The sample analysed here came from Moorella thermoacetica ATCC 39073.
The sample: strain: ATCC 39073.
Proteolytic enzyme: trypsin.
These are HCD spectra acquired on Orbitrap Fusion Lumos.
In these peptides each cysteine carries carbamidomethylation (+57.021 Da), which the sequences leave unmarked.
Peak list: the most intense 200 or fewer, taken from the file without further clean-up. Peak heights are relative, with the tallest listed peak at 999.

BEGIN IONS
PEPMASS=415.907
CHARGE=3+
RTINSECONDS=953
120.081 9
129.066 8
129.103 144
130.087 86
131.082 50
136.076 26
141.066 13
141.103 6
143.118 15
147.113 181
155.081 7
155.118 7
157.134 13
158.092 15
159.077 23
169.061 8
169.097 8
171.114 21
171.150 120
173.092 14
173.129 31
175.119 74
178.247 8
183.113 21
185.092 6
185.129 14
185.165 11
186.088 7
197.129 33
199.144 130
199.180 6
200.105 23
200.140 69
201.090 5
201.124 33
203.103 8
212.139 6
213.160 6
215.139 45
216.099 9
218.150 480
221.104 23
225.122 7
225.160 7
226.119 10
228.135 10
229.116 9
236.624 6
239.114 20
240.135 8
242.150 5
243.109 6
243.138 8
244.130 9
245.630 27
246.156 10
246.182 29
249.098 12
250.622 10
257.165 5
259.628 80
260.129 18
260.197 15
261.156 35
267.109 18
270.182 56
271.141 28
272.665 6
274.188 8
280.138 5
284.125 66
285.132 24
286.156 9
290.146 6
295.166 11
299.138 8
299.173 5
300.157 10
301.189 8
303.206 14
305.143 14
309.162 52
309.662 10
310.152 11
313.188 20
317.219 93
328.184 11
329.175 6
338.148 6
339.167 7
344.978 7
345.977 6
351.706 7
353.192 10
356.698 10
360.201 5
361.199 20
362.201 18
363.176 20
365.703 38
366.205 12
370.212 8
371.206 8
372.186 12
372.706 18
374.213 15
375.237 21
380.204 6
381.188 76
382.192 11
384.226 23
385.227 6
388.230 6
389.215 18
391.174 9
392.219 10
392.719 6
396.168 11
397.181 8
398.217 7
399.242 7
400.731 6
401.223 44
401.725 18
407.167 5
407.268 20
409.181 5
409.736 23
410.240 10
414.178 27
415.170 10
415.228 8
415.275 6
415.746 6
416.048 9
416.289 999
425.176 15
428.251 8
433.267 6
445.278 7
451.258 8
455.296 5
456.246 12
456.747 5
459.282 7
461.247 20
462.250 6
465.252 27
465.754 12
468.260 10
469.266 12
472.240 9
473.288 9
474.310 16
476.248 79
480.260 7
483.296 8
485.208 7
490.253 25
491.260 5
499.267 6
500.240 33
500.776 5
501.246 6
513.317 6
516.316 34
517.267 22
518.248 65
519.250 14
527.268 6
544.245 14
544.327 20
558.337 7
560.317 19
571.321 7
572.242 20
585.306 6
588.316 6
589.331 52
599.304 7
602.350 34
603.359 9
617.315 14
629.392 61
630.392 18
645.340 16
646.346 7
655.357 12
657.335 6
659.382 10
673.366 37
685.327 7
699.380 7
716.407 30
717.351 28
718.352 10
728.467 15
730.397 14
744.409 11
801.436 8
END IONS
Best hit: HTAAHVLAQAVK
Confidence: confident
Chemical formula: C55H92N18O15
Calculated mass: 1244.6990 Da
Share of listed intensity explained: 27%
Order not shown by the fragments: H1-T2
Explained peaks: 129.10 = y1-H2O | 130.09 = y1-NH3 | 147.11 = y1 | 221.10 = b2-H2O | 226.12 = internal-TAA-H2O | 239.11 = b2 | 244.13 = internal-TAA | 246.18 = y2 | 250.62 = b5-H2O++ | 259.63 = b5++ | 260.13 = b5++ 13C | 271.14 = internal-AQA | 280.14 = internal-AAH | 299.17 = internal-QAV | 300.16 = b6-H2O++ | 309.16 = b6++ | 309.66 = b6++ 13C | 310.15 = b3 | 313.19 = internal-LAQ | 317.22 = y3 | 353.19 = a4 | 356.70 = b7-H2O++ | 363.18 = b4-H2O | 365.70 = b7++ | 366.21 = b7++ 13C | 370.21 = internal-AQAV | 381.19 = b4 | 382.19 = b4 13C | 384.23 = internal-LAQA | 385.23 = internal-LAQA 13C | 392.22 = b8-H2O++ | 392.72 = b8-H2O++ 13C | 401.22 = b8++ | 401.73 = b8++ 13C | 428.25 = y4-NH3 | 433.27 = y8++ | 445.28 = y4 | 456.25 = b9-H2O++ | 456.75 = b9-H2O++ 13C | 465.25 = b9++ | 465.75 = b9++ 13C | 490.25 = a5 | 491.26 = a5 13C | 500.24 = b5-H2O | 500.78 = b10++ | 501.25 = b5-H2O 13C | 516.32 = y5 | 518.25 = b5 | 519.25 = b5 13C | 599.30 = b6-H2O | 617.32 = b6 | 728.47 = y7 | 730.40 = b7 | 801.44 = b8